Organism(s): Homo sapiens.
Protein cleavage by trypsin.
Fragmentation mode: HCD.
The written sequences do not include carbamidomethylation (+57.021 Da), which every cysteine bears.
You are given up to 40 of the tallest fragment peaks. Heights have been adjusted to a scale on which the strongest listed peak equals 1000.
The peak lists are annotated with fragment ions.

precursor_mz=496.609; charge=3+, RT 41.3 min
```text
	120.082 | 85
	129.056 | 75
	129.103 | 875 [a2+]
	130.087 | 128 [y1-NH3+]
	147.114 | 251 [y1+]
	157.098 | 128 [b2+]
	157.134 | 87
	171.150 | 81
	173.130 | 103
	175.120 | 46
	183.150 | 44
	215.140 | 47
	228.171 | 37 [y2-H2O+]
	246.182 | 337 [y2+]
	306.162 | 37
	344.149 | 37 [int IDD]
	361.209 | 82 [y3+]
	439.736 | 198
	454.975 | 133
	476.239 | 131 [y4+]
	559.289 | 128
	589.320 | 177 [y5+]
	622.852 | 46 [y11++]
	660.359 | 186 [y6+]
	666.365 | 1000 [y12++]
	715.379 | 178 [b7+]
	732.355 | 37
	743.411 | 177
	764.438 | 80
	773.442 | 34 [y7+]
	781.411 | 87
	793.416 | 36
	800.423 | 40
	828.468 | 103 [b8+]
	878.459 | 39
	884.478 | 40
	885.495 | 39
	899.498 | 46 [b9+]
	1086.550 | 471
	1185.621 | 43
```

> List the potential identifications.
GVSIRSDIAIDDVK
Confidence: almost certain

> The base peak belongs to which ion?
That's y12++ at m/z 666.365, in other words the last 12 residues (SIRSDIAIDDVK), charge 2+.

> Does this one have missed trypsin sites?
Yes: after R5 (1 in all).

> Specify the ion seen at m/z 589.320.
Assignment for m/z 589.320: y5+, i.e. the last 5 residues (IDDVK), charge 1+.

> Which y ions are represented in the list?
y1, y2, y3, y4, y5, y6, y7, y11 and y12.